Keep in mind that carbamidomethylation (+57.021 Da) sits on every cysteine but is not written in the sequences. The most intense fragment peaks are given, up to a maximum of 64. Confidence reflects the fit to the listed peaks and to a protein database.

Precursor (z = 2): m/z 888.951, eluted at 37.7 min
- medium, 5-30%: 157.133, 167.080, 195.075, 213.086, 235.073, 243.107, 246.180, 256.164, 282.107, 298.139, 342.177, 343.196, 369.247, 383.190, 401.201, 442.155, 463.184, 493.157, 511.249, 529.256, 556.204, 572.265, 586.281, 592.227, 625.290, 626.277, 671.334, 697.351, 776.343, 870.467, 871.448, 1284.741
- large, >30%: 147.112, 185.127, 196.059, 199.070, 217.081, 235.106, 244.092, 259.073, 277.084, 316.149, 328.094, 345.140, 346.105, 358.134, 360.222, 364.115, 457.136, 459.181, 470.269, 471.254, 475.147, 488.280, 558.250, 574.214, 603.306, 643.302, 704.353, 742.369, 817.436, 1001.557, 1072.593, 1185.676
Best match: EM(+15.99)SEVLAIALTDQNVK
Certainty: almost certain
Modified residues: oxidation on M2 | Formula: C75H129N19O28S | Calculated mass: 1775.8975 Da | Matched intensity: 76% | Cleavages seen: 13 of 15 | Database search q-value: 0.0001 | From protein: Lon protease (lon, A5FG89) | Position in protein: 796-811 | Taxon: Flavobacterium johnsoniae
Annotated peaks: 346.105 (b3-H2O); 360.222 (y3); 704.353 (y6); 475.147 (b4-H2O); 1072.593 (y10); 471.254 (y4-NH3); 488.280 (y4); 259.073 (b2-H2O); 603.306 (y5); 217.081 (int(SE)); 277.084 (b2); 1185.676 (y11); 817.436 (y7); 1001.557 (y9); 316.149 (int(SEV)); 199.070 (int(SE-H2O)); 364.115 (b3); 574.214 (b5-H2O); 459.181 (int(TDQN)); 470.269 (y4-H2O); 358.134 (int(DQN)); 345.140 (int(TDQ)); 185.127 (int(LA)); 244.092 (int(DQ)); 147.112 (y1); 213.086 (b2-CH4SO); 343.196 (y3-NH3); 871.448 (y8-NH3); 493.157 (b4); 246.180 (y2); 243.107 (int(QN)); 463.184 (int(M(+15.99)SEV)); 401.201 (int(ALTD)); 870.467 (y8-H2O); 157.133 (int(LA-CO)); 235.073 (int(M(+15.99)S)); 369.247 (int(LAIA)); 342.177 (int(QNV)); 298.139 (int(SEV-H2O)); 592.227 (b5); 1284.741 (y12); 586.281 (y5-NH3); 776.343 (b7); 256.164 (int(AIA))

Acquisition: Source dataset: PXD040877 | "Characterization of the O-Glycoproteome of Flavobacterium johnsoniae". The sample was sourced from Flavobacterium johnsoniae UW101. Sample conditions: strain: UW101; material: soluble fraction; extract: SDS-PAGE gel bands, trypsin digest. The protease here was trypsin. Instrument for these spectra: Orbitrap Fusion Lumos.